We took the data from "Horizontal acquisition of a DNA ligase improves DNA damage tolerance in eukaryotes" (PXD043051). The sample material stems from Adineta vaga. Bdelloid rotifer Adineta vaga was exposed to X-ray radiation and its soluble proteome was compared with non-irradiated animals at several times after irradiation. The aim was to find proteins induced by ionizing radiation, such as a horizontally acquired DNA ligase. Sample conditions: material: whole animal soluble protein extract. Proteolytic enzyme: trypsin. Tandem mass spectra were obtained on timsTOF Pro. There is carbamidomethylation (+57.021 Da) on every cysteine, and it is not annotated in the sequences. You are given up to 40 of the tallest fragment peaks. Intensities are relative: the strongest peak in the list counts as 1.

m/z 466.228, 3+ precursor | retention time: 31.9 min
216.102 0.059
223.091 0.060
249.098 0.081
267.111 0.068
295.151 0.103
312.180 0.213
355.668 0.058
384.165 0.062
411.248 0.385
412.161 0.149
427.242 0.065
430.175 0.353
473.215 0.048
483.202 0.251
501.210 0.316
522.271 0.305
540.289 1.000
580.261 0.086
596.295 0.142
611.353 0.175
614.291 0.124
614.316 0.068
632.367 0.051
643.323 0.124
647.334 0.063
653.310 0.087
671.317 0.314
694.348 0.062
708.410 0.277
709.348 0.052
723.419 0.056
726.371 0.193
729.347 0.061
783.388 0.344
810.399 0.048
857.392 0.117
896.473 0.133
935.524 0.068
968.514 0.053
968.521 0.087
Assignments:
ion	m/z
y2 +HR	312.18
y3 +V	411.25
y4 +E	540.29
y5 +W	726.37
y6 +G	783.39
y7 +L	896.47
b2 +EH	267.11
b3 +Y	430.18
b4 +A	501.21
b5 +L	614.29
b6 +G	671.32
b7 +W	857.39
y2-NH3	295.15
y4-H2O	522.27
y5-NH3	709.35
b2-H2O	249.10
b3-H2O	412.16
b4-H2O	483.20
b6-H2O	653.31
a4	473.22
a6	643.32
Peptide call: EHYALGWEVHR
Certainty: confident
Modified residues: none; Molecular formula: C64H89N19O17; Calculated mass: 1395.6684 Da; From protein: Beta-lactamase-related domain-containing protein (EDS130_LOCUS17135, A0A814K6B8); Neutral mass: 1395.662 Da